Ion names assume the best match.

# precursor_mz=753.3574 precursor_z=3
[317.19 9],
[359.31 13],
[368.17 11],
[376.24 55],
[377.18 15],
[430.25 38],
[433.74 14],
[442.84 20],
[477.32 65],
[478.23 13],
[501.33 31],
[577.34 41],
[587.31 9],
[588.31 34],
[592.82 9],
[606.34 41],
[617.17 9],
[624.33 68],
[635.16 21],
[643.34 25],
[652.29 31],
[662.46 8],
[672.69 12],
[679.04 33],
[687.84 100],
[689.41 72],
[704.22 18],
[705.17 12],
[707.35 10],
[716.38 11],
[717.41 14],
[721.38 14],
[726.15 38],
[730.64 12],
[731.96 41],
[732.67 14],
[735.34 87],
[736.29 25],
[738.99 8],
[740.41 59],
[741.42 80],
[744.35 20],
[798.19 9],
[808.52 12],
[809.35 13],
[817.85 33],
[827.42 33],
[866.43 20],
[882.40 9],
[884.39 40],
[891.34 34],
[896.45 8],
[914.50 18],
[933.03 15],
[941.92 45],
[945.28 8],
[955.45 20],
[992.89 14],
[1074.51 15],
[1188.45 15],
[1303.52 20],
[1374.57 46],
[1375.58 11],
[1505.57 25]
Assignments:
b10^2	687.84
y3	624.33
y2	477.32
b4	740.41
y1	376.24
b10	1374.57
b14^2	941.92
y3-H2O	606.34
b3	577.34
y5	884.39
b2	430.25
b13^2	891.34
b12^2	817.85
b5	827.42
b10-H2O^2	679.04
b9^2	652.29
b11	1505.57
b9-H2O^2	643.34
b11-H2O^2	744.35
b9	1303.52
y5^2	442.84
y6	955.45
y5-H2O	866.43
b6	914.50
y1 M+1	377.18
b8	1188.45
b14-H2O^2	933.03
b7	1074.51
y1-NH3	359.31
y2 M+1	478.23
y9^2	672.69
y10^2	716.38
b10 M+1	1375.58
y10-H2O^2	707.35
b13-H2O^2	882.40
y8^2	592.82
b6-H2O	896.45
Ranked matches: {"[TMT6plex]-TVFYSSC[Carbamidomethyl]NDAMEM[Oxidation]TK[TMT6plex]": "99%"}
Modifications: a TMT 6/10/11-plex tag on the N-terminus, carbamidomethylation on C7, oxidation on M13 and a TMT 6/10/11-plex tag on K15; Elemental formula: C90[13C]8H154N20[15N]2O32S3; Calculated mass: 2257.0471 Da; Error: +1.5 ppm; Intensity explained: 63%; Backbone bonds with an ion: 13 of 14; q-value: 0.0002; From protein: Outer kinetochore KNL1 complex subunit KNL1 (KNL1, Q8NG31); Residues: 453-467; Taxon: Homo sapiens; Neutral mass: 2257.050 Da; Order not fixed by the main ion series: T1-V2

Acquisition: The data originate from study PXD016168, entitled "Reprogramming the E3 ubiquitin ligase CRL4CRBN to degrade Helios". This one is from Homo sapiens. Experimental condition: run type: fraction series; strain: Jurkat; material: cells; health: T-cell acute lymphoblastic leukemia cell line; time: 4 hours; tmt channels: vehicle (DMSO) x3, ALV1 1 µM, ALV2 1 µM; fraction: 1. The enzyme used for digestion was trypsin. Which instrument and fragmentation? Orbitrap Fusion Lumos and CID. Fragment tolerance: 0.5 m/z.